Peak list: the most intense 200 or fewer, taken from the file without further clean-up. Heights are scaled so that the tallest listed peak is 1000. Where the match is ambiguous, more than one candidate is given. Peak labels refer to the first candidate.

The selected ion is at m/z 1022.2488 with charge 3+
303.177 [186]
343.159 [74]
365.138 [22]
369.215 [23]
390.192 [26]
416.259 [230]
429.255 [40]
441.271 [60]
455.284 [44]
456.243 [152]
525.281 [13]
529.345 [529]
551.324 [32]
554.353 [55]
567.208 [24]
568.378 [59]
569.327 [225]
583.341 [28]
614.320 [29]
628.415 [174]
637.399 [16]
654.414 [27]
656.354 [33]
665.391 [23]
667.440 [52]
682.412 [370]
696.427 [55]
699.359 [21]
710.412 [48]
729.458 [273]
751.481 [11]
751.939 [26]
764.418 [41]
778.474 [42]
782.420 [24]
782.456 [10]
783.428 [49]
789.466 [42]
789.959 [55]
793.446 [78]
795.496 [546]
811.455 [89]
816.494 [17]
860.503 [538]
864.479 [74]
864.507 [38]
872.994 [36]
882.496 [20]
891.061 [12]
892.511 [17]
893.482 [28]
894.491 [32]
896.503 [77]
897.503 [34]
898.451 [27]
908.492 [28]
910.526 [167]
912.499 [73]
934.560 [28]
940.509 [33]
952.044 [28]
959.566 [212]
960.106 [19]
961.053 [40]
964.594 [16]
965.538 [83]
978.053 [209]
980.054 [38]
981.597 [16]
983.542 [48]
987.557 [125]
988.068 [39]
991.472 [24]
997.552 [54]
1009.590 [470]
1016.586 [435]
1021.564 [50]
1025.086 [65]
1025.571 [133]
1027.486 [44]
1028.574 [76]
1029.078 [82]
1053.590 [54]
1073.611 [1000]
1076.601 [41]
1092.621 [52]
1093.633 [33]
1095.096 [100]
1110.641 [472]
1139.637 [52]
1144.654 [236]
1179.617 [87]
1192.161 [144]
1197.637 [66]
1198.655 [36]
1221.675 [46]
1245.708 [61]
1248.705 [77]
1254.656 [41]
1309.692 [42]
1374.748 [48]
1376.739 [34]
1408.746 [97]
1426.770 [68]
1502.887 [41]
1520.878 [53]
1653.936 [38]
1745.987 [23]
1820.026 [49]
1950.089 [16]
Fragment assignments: 303.177 -> y2 +QR; 416.259 -> y3 +I; 529.345 -> y4 +L; 628.415 -> y5 +V; 729.458 -> y6 +T; 860.503 -> y7 +M; 959.566 -> y8 +V; 1016.586 -> y9 +G; 1073.611 -> y10 +G; 1144.654 -> y11 +A; 1245.708 -> y12 +T; 1374.748 -> y13 +E; 872.994 -> y17^2+; 978.053 -> y19^2+ +PL; 1028.574 -> y20^2+ +T; 1192.161 -> y23^2+ +LDV; 1248.705 -> y24^2+ +L; 343.159 -> b3 +VQD; 456.243 -> b4 +L; 569.327 -> b5 +L; 682.412 -> b6 +L; 795.496 -> b7 +L; 910.526 -> b8 +D; 1009.590 -> b9 +V; 1110.641 -> b10 +T; 1520.878 -> b14; 1820.026 -> b17 +GLE; 764.418 -> y15-NH3^2+; 864.479 -> y17-NH3^2+; 551.324 -> b5-H2O; 665.391 -> b6-NH3; 778.474 -> b7-NH3; 892.511 -> b8-H2O; 893.482 -> b8-NH3; 1092.621 -> b10-H2O; 1502.887 -> b14-H2O; 654.414 -> a6; 981.597 -> a9; 441.271 -> internal LLDV; 455.284 -> internal DLLL; 1029.078 -> y20^2+ isotope; 1093.633 -> b10-H2O isotope
Leading candidate: VQDLLLLDVTPLSLGLETAGGVMTVLIQR (high, 99%)
PTMs: none
Elemental formula: C137H238N34O42S
Calculated mass: 3063.7254 Da
Precursor mass error: -0.3 ppm
Protein's organism: Arabidopsis thaliana
Observed mass: 3063.725 Da
Order taken from the database: V1-D3, P11-L12, S13-L14, G15-L16, Q28-R29

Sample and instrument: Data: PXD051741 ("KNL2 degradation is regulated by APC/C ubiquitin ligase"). Sample origin: Arabidopsis thaliana. Experimental condition: extract: IgG bead affinity purification, in-gel tryptic digest. Digestion was done with trypsin. MS instrument: maXis.